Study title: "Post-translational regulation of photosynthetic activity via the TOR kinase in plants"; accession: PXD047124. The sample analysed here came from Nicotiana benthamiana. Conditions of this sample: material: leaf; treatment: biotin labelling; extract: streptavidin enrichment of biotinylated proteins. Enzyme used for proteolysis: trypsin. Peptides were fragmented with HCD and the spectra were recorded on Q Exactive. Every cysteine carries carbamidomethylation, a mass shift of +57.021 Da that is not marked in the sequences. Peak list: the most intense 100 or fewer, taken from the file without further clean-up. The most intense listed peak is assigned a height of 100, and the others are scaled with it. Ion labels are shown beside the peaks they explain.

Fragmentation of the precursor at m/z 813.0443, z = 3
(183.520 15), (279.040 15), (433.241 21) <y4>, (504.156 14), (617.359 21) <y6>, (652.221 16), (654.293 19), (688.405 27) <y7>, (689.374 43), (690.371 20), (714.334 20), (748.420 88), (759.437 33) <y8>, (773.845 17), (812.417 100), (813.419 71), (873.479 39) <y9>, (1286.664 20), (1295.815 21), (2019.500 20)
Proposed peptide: SNGTSATDNTNATNNTNAAAIQSAK
Confidence: 0.60
Lower-ranked matches: -
Observed mass: 2436.111 Da